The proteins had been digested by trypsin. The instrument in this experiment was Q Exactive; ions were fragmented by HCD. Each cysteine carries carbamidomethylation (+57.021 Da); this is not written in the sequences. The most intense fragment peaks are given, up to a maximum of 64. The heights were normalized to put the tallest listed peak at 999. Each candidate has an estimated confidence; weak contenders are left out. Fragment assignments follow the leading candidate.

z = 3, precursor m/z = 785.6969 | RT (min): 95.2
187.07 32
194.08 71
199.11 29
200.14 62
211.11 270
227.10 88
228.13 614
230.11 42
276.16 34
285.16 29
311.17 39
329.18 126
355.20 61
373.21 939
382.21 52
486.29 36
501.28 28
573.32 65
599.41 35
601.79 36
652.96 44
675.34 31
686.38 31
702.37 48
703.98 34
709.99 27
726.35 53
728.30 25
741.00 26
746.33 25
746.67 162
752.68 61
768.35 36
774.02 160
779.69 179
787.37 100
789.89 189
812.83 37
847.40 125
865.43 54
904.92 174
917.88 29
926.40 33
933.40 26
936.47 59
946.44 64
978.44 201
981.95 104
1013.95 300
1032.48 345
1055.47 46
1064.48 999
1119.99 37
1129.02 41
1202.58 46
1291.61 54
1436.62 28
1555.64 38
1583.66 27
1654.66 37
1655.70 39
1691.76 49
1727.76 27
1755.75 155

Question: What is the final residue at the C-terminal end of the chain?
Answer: K, lysine.

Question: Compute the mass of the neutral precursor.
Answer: 2354.069 Da [(m/z − 1.00728) × 3].

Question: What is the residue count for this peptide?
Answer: 21 residues.

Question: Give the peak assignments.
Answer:
276.16 y2 +EK
373.21 y3 +P
486.29 y4 +I
573.32 y5 +S
702.37 y6 +E
865.43 y7 +Y
936.47 y8 +A
675.34 y11++ +RQE
789.89 y14++ +GAT
847.40 y15++ +D
904.92 y16++ +D
978.44 y17++ +M(+15.99)
1013.95 y18++ +A
1064.48 y19++ +T
709.99 y19+++
228.13 b2 +VQ
329.18 b3 +T
355.20 y3-H2O
946.44 y17-CH4SO++
981.95 y18-CH4SO++
1032.48 y19-CH4SO++
1055.47 y19-H2O++
1119.99 y20-NH3++
211.11 b2-NH3
311.17 b3-H2O
382.21 b4-H2O
926.40 b17-H2O++
200.14 a2
779.69 prec-H2O+++
199.11 int(PE-CO)
227.10 int(PE)
230.11 int(QT)

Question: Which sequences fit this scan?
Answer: VQTAM(+15.99)DDGATRQEAYESIPEK [0.99]